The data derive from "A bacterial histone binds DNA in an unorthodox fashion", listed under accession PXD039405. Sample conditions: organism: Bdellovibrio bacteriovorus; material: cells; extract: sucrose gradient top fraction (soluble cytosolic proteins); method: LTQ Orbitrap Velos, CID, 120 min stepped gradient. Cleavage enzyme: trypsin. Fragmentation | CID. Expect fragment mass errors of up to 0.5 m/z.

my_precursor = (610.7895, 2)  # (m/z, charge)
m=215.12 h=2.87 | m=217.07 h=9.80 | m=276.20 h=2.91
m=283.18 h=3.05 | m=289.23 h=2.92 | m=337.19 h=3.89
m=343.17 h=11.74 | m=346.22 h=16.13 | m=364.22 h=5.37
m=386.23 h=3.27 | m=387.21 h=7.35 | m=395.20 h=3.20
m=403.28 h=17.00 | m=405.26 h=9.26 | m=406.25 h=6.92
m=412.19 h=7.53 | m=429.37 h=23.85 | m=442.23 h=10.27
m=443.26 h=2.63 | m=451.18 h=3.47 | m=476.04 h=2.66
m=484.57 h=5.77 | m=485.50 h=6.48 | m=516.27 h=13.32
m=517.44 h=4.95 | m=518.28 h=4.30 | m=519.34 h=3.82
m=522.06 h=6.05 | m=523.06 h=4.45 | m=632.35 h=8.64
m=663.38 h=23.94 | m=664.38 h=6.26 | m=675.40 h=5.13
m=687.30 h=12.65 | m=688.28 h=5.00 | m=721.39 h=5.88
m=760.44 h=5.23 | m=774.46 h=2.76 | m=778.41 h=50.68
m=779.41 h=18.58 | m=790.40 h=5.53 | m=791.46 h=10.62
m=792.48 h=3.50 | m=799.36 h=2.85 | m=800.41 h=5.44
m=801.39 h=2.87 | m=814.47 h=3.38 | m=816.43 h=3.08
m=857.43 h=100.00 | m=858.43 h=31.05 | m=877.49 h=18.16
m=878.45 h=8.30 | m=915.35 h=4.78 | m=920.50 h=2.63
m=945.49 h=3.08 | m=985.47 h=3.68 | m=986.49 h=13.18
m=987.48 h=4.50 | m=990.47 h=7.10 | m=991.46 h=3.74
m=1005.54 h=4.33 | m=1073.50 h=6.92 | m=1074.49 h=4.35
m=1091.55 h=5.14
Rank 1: FSEPQNIEEK
Confidence: 90%
PTMs: none
Elemental formula: C53H81N13O20
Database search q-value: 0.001
From protein: LPS export ABC transporter permease LptF (B9G79_06915, A0A1Z3N759)
Position in protein: 239-248
Measured neutral mass: 1219.564 Da
Peak annotations:
m=215.12 h=2.87 "?" | m=217.07 h=9.80 "b2-18" | m=276.20 h=2.91 "y2"
m=283.18 h=3.05 "?" | m=289.23 h=2.92 "?" | m=337.19 h=3.89 "?"
m=343.17 h=11.74 "?" | m=346.22 h=16.13 "b3-18" | m=364.22 h=5.37 "b3"
m=386.23 h=3.27 "?" | m=387.21 h=7.35 "y3-18" | m=395.20 h=3.20 "?"
m=403.28 h=17.00 "?" | m=405.26 h=9.26 "y3" | m=406.25 h=6.92 "?"
m=412.19 h=7.53 "?" | m=429.37 h=23.85 "y7(2+)" | m=442.23 h=10.27 "?"
m=443.26 h=2.63 "?" | m=451.18 h=3.47 "?" | m=476.04 h=2.66 "?"
m=484.57 h=5.77 "?" | m=485.50 h=6.48 "?" | m=516.27 h=13.32 "?"
m=517.44 h=4.95 "?" | m=518.28 h=4.30 "y4" | m=519.34 h=3.82 "?"
m=522.06 h=6.05 "?" | m=523.06 h=4.45 "?" | m=632.35 h=8.64 "y5"
m=663.38 h=23.94 "?" | m=664.38 h=6.26 "?" | m=675.40 h=5.13 "?"
m=687.30 h=12.65 "?" | m=688.28 h=5.00 "?" | m=721.39 h=5.88 "?"
m=760.44 h=5.23 "y6" | m=774.46 h=2.76 "?" | m=778.41 h=50.68 "?"
m=779.41 h=18.58 "?" | m=790.40 h=5.53 "?" | m=791.46 h=10.62 "?"
m=792.48 h=3.50 "?" | m=799.36 h=2.85 "b7-17" | m=800.41 h=5.44 "?"
m=801.39 h=2.87 "?" | m=814.47 h=3.38 "?" | m=816.43 h=3.08 "b7"
m=857.43 h=100.00 "y7" | m=858.43 h=31.05 "y7 M+1" | m=877.49 h=18.16 "?"
m=878.45 h=8.30 "?" | m=915.35 h=4.78 "?" | m=920.50 h=2.63 "?"
m=945.49 h=3.08 "b8" | m=985.47 h=3.68 "?" | m=986.49 h=13.18 "y8"
m=987.48 h=4.50 "y8 M+1" | m=990.47 h=7.10 "?" | m=991.46 h=3.74 "?"
m=1005.54 h=4.33 "?" | m=1073.50 h=6.92 "y9" | m=1074.49 h=4.35 "b9"
m=1091.55 h=5.14 "?"